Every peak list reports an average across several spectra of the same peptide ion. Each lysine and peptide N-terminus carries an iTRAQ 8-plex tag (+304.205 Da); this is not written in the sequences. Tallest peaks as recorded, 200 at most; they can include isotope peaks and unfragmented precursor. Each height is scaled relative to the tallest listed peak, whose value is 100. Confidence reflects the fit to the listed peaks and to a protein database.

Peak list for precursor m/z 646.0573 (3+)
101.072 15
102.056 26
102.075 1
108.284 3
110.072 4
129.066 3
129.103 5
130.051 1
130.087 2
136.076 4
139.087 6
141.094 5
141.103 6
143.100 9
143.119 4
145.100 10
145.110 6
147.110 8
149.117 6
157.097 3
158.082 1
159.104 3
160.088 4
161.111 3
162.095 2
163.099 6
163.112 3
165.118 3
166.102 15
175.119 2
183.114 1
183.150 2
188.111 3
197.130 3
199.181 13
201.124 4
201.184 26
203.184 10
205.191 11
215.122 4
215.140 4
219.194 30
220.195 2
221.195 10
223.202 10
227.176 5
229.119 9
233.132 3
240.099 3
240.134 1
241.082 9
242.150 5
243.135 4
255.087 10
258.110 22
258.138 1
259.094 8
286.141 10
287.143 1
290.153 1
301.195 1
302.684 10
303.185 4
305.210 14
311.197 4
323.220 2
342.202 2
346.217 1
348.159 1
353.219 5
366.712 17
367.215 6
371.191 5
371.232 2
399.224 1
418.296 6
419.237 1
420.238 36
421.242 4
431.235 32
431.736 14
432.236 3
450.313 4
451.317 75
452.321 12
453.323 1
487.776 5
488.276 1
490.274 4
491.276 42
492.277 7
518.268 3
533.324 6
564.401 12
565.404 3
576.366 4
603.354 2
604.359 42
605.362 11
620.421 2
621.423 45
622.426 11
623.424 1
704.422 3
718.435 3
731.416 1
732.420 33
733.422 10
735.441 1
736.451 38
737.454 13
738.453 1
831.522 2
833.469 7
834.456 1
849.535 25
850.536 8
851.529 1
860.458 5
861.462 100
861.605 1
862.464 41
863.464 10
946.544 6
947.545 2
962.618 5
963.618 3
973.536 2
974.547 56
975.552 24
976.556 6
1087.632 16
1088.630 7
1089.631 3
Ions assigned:
- 101.072: immonium Q
- 102.056: immonium E
- 102.075: immonium Q 13C
- 199.181: internal LI-CO
- 201.124: internal ID-CO
- 215.140: internal EL-CO
- 227.176: internal LI
- 229.119: internal ID
- 240.099: internal QE-H2O
- 242.150: internal LQ
- 243.135: internal EL
- 258.110: internal QE
- 286.141: internal IDG
- 287.143: internal IDG 13C
- 305.210: tag ion
- 342.202: internal IID
- 371.191: internal LQE
- 399.224: internal IIDG
- 420.238: b1
- 421.242: b1 13C
- 451.317: y1
- 452.321: y1 13C
- 453.323: y1 13C2
- 491.276: b2
- 492.277: b2 13C
- 564.401: y2
- 565.404: y2 13C
- 576.366: a3
- 604.359: b3
- 605.362: b3 13C
- 621.423: y3
- 622.426: y3 13C
- 623.424: y3 13C2
- 704.422: a4
- 718.435: y4-H2O
- 732.420: b4
- 733.422: b4 13C
- 736.451: y4
- 737.454: y4 13C
- 738.453: y4 13C2
- 831.522: y5-H2O
- 833.469: a5
- 849.535: y5
- 850.536: y5 13C
- 851.529: y5 13C2
- 861.462: b5
- 862.464: b5 13C
- 863.464: b5 13C2
- 946.544: a6
- 947.545: a6 13C
- 962.618: y6
- 963.618: y6 13C
- 974.547: b6
- 975.552: b6 13C
- 976.556: b6 13C2
- 1087.632: b7
- 1088.630: b7 13C
- 1089.631: b7 13C2
Call: N[Deamidated]ALQELIIDGIK [secure, 99%]
Theoretical neutral mass: 1935.1502 Da | Intensity explained: 68% | Bonds covered: 11 of 11 | Protein's organism: Escherichia coli | Residues the ladder does not order: none

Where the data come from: Sample origin: Escherichia coli. The experiment used HCD for fragmentation.